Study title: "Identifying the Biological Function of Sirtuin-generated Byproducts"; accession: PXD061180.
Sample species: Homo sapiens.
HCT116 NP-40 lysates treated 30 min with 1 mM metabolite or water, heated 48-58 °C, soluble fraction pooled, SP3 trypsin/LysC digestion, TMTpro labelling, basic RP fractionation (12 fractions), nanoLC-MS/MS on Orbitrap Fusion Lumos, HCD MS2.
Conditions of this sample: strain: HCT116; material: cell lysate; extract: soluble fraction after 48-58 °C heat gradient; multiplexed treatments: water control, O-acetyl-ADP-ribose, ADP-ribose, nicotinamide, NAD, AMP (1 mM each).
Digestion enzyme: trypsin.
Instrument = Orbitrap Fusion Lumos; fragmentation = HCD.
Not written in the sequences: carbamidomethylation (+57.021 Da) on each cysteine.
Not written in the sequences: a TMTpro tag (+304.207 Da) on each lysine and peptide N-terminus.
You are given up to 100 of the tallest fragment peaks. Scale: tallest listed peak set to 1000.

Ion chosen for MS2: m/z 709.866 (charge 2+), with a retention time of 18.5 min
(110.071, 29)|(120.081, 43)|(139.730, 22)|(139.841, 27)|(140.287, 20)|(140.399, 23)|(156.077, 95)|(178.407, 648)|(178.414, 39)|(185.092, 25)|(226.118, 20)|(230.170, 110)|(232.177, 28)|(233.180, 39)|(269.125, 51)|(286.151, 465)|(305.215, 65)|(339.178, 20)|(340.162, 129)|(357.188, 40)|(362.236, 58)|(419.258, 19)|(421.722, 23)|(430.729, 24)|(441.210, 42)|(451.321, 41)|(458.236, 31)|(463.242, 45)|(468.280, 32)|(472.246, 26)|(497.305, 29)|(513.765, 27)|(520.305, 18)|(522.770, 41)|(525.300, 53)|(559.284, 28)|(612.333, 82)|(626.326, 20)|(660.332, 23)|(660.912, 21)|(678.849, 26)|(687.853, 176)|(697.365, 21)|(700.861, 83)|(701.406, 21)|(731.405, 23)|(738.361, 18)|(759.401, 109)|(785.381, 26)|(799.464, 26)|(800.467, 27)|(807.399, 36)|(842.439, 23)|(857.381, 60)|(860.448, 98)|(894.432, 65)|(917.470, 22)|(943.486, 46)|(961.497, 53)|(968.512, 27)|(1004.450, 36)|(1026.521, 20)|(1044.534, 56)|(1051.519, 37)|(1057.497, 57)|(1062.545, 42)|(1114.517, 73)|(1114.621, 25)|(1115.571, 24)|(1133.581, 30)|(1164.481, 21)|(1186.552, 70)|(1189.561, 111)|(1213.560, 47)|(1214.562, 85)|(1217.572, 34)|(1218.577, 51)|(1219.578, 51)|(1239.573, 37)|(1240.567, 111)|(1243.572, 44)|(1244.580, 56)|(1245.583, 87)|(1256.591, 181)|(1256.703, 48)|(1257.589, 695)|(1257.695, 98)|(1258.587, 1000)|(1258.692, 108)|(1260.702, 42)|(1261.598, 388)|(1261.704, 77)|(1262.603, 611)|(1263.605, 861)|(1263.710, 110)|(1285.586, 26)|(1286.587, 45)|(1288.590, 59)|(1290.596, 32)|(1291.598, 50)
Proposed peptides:
1) GYSFTTTAE[-18.0106]R: 0.80
2) other: 0.20
What each peak is: immonium F = 120.081, y2-NH3 = 269.125, y2 = 286.151, tag ion = 305.215, y3-H2O = 339.178, y3-NH3 = 340.162, y3 = 357.188, b1 = 362.236, y4-NH3 = 441.210, y4 = 458.236, a2 = 497.305, b2 = 525.300, y5 = 559.284, b3 = 612.333, y6 = 660.332, p-H2O 2+ = 700.861, a4 = 731.405, b4 = 759.401, y7 = 807.399, b5-H2O = 842.439, b5 = 860.448, y8 = 894.432, b6-H2O = 943.486, b6 = 961.497, b7-H2O = 1044.534, y9 = 1057.497, b7 = 1062.545, b8-H2O = 1115.571, b8 = 1133.581